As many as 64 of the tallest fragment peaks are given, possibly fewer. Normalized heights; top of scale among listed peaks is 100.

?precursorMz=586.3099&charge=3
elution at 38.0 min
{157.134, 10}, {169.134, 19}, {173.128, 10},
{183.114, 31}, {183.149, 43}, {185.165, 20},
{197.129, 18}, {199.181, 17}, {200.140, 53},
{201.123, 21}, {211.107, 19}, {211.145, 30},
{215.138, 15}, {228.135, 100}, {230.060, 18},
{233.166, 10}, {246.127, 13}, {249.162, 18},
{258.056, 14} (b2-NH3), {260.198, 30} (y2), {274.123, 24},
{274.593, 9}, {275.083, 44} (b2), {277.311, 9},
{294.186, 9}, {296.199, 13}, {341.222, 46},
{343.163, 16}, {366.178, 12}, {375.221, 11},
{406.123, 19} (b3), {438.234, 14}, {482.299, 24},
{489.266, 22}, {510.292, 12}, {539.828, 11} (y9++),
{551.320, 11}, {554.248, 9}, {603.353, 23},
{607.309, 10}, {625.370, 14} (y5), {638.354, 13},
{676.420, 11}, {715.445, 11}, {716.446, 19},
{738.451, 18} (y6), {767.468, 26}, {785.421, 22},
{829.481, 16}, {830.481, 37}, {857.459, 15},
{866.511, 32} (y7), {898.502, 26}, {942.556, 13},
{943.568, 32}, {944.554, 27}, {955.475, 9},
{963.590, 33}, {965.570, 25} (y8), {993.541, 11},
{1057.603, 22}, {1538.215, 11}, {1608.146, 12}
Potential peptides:
#1 C[+57.0215]NMVSSLVQLHDILK (99%)
PTMs: carbamidomethylation on C1; Chemical formula: C75H129N21O23S2; Mass error: +3.8 ppm; Explained intensity: 16%; Backbone bonds with an ion: 8 of 14; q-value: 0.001
Further peaks fit a co-eluting peptide: IC[+57.0215]LFSGSIFK/2 at m/z 586.31, with b2 274.12, y5 551.32, y6 638.35, y7 785.42, y8 898.50

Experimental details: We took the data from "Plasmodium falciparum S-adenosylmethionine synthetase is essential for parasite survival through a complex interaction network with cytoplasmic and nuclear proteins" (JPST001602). The study characterises S-adenosylmethionine synthetase (PfSAMS) of Plasmodium falciparum with a conditional knockdown and proximity-dependent biotin identification (BioID). Parasite lines expressing PfSAMS fused to GFP-BirA were biotin-labelled, and biotinylated proteins from schizonts or gametocytes were enriched on streptavidin and compared with controls to define the PfSAMS interaction network. Protein digestion was performed with trypsin. Precursor fragmentation: HCD.